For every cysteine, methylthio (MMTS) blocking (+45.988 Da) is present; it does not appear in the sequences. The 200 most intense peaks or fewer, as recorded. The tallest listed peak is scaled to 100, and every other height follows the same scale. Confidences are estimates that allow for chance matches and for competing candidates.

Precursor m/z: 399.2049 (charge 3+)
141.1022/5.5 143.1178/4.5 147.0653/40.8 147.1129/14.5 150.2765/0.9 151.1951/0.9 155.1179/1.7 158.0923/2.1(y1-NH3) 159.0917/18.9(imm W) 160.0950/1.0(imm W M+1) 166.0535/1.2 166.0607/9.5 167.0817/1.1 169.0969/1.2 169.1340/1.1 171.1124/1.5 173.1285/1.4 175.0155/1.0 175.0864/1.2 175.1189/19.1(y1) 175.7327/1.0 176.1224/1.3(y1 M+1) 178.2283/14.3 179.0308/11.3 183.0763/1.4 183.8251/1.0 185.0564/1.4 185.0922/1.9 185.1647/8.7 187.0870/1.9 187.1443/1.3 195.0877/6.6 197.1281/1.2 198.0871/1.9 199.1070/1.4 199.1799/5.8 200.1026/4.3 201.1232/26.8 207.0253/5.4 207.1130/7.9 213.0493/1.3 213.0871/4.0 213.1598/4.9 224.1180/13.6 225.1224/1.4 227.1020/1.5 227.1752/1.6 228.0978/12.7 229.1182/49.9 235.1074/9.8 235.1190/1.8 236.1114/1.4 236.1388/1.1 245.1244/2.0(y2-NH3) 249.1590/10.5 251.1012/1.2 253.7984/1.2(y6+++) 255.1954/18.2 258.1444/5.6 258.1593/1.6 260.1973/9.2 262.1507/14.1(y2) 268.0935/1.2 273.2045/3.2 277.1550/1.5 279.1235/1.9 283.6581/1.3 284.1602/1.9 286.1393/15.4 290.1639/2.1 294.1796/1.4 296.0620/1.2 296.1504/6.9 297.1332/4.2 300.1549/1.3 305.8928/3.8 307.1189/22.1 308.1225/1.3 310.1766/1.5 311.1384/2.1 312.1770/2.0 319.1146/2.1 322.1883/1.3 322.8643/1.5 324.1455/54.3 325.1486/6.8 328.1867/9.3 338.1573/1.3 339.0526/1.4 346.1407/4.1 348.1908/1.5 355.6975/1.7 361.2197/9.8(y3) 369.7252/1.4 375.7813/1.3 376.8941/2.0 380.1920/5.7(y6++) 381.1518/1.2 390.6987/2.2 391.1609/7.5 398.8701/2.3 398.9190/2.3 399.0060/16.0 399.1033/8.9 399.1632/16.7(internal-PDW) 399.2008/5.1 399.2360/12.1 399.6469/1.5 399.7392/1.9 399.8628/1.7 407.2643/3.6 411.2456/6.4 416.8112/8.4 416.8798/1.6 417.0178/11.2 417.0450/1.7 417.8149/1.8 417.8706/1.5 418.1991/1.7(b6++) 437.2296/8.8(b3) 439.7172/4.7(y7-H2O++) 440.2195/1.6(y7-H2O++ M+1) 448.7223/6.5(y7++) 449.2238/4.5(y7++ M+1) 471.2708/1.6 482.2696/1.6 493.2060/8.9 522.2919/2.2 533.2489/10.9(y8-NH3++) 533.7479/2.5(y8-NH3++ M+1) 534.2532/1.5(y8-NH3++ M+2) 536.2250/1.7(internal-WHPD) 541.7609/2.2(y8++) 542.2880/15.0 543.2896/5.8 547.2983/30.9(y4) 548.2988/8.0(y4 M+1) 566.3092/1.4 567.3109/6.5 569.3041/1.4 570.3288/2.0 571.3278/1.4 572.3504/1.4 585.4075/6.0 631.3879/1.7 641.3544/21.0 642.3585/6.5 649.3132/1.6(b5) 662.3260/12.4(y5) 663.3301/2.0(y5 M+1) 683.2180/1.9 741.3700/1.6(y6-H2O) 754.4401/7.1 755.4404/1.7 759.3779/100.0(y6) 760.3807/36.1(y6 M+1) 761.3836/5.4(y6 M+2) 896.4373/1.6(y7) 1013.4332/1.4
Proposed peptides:
  IWHPDWVSR | 0.99
Share of listed intensity explained: 32% | Bond coverage: 8 of 8 | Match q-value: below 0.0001 | Observed mass: 1194.593 Da
Further peaks fit a co-eluting peptide: GCAYIVMVHR (3+), giving b2 = 207.0253 | y2 = 312.1770 | y3 = 411.2456 | y4 = 542.2880 | y5 = 641.3544 | y6 = 754.4401

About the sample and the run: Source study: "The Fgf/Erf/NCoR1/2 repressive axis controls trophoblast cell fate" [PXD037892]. The biological source of the sample is Mus musculus. The study asks how Fgf/Erk signalling inhibition in mouse trophoblast stem cells turns the repressor Erf into a partner of the NCoR1/2 co-repressor complex to drive differentiation. Flag-tagged Erf or Tbl1x was pulled down from nuclear extracts of PD0325901-treated cells and interactors were identified by mass spectrometry. These two runs are Tbl1x-3xFlag pull-downs after PD treatment. Sample details: strain: TSGFP trophoblast stem cell line; material: trophoblast stem cells; genotype: Tbl1x-3xFlag overexpression; treatment: PD0325901; dose: 3 µM; extract: anti-FLAG co-immunoprecipitation of nuclear extract, on-bead digest; method: Orbitrap Fusion Lumos. Digestion: trypsin. MS/MS fragmentation: HCD.